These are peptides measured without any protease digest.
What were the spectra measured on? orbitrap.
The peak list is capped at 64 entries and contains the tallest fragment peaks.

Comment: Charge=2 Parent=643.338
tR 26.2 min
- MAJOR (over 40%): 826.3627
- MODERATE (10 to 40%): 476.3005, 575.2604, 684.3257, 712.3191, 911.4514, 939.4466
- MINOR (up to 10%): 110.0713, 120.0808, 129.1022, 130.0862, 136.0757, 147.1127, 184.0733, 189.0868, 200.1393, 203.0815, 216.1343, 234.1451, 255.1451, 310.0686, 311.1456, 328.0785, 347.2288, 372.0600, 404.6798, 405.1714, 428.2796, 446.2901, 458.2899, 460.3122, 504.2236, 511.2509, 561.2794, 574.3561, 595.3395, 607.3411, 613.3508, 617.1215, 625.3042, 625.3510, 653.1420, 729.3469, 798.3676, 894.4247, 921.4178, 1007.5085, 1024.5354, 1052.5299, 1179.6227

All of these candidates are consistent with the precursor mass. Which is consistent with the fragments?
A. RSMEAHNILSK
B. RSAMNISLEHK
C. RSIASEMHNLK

Candidate A: RSMEAHNILSK.

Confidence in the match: 0.99
Peak assignments:
826.36,b7
712.32,b6
911.45,a8
939.45,b8
684.33,a6
575.26,b5
110.07,immonium H
234.15,y2
798.37,a7
129.10,y1-H2O
1024.54,a9
1052.53,b9
147.11,y1
504.22,b4
347.23,y3
405.17,b7-NH3(2+)
130.09,y1-NH3
404.68,b7-H2O(2+)
216.13,y2-H2O
574.36,y5
561.28,b10-H2O(2+)
460.31,y4